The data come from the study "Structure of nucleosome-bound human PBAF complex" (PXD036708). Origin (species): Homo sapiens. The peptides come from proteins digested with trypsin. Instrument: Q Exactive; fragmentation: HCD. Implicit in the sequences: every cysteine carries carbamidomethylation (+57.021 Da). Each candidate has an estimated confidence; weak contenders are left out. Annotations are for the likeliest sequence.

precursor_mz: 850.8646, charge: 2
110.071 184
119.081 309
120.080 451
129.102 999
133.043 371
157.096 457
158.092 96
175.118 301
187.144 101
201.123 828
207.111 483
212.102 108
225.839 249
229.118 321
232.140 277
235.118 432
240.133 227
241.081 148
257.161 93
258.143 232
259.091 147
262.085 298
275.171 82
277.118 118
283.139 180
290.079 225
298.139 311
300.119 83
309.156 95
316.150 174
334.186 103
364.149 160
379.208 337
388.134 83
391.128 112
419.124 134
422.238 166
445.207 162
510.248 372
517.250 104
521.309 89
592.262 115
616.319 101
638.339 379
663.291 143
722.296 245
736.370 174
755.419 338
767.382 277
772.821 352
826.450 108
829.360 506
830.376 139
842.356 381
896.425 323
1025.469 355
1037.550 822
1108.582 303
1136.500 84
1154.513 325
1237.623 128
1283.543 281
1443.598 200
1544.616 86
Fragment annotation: {"y1 +R": 175.118, "y2 +G": 232.140, "y3 +F": 379.208, "y4 +M": 510.248, "y5 +K": 638.339, "y6 +E": 767.382, "y7 +E": 896.425, "y8 +E": 1025.469, "y9 +E": 1154.513, "y10 +E": 1283.543, "y11²⁺ +C": 722.296, "y12 +T": 1544.616, "y12²⁺": 772.821, "b1 +(carb)-L": 157.096, "b2 +T": 258.143, "y1-NH3": 158.092, "y9-H2O": 1136.500, "b2-H2O": 240.133, "a1": 129.102, "precursor-NH3²⁺": 842.356, "internal EE-H2O": 241.081, "internal EE": 259.091, "internal TC": 262.085, "internal CE": 290.079, "internal EEE": 388.134, "internal TCE": 391.128, "internal CEE": 419.124, "F immonium": 120.080, "C(cam) immonium": 133.043}
Top candidate: (carb)-LTCEEEEEKMFGR [0.90]
Theoretical neutral mass: 1699.7182 Da; Backbone bonds with an ion: 12 of 12; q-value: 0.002; From protein: SWI/SNF-related matrix-associated actin-dependent regulator of chromatin subfamily A member 4 (SMARCA4, P51532); Observed mass: 1699.715 Da; Order not fixed by the main ion series: none